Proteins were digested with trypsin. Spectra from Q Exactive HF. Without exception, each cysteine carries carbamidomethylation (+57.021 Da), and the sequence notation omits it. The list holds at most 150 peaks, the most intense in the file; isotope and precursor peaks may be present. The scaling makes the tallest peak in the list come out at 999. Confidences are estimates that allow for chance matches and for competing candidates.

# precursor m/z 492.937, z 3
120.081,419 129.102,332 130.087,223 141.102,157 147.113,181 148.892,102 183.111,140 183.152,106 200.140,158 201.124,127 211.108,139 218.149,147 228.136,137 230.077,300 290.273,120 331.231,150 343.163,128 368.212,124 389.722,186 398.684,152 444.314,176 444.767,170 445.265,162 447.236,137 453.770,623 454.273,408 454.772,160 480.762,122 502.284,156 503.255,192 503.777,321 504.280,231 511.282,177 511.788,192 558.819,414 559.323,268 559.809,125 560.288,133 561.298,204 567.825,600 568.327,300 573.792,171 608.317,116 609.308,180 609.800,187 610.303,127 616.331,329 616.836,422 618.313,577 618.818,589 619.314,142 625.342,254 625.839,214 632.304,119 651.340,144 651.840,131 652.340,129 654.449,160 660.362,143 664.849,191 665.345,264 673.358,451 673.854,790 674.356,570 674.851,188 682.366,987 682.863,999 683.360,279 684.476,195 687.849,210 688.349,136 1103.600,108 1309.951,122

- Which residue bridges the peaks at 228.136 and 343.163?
  Difference 115.027, in line with aspartate (D) (residue mass 115.027).

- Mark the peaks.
  imm(F) (120.081); y1-H2O (129.102); y1-NH3 (130.087); y1 (147.113); y3²⁺ (183.111); a2 (200.140); y2-NH3 (201.124); b2-NH3 (211.108); y2 (218.149); b2 (228.136); int. ND (230.077); b3 (343.163); y8-H2O²⁺ (444.767); y8-H2O²⁺ M+1 (445.265); y8²⁺ (453.770); y8²⁺ M+1 (454.273); y8²⁺ M+2 (454.772); y9-H2O²⁺ (502.284); y9²⁺ (511.282); y9²⁺ M+1 (511.788); y10-H2O²⁺ (558.819); y10-H2O²⁺ M+1 (559.323); y10²⁺ (567.825); y10²⁺ M+1 (568.327); y11-H2O²⁺ (616.331); y11-NH3²⁺ (616.836); y11²⁺ (625.342); y11²⁺ M+1 (625.839); y12-H2O²⁺ (673.358); y12-NH3²⁺ (673.854); y12-NH3²⁺ M+1 (674.356); y12²⁺ (682.366); y12²⁺ M+1 (682.863); y12²⁺ M+2 (683.360)

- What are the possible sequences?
  LNDLDTIDVIFAK 99%